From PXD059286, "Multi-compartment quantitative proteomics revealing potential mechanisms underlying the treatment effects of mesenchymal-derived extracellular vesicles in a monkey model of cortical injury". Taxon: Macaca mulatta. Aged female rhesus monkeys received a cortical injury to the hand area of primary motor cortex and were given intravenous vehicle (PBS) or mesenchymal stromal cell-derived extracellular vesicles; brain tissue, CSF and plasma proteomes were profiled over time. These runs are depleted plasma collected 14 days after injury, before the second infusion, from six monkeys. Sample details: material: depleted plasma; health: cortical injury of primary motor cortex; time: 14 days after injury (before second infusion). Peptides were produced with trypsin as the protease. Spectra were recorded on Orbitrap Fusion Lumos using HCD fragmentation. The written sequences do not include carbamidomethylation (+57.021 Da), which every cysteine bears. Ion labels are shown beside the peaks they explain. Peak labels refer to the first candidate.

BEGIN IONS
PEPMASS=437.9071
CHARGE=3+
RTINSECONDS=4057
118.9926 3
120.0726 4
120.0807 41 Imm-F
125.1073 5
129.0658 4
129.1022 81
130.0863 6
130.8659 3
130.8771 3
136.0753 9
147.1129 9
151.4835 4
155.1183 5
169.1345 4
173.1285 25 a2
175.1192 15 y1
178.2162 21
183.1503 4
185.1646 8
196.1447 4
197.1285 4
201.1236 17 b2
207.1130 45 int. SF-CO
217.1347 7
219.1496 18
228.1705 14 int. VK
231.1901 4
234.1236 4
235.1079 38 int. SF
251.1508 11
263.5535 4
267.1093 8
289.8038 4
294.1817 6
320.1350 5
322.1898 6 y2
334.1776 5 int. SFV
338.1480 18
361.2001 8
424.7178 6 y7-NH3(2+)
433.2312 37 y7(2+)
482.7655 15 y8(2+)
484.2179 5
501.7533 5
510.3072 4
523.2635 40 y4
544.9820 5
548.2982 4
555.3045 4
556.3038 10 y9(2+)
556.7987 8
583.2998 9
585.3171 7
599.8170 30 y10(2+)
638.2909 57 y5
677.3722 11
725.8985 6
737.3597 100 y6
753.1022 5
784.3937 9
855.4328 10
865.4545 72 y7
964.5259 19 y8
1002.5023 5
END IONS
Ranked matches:
#1 LSFVKVDSNFR	99%
PTMs: none | Chemical formula: C60H94N16O17 | Theoretical neutral mass: 1310.6983 Da | Precursor error: +0.9 ppm | Cleavages seen: 9 of 10 | Stretches of unproven order: S8-N9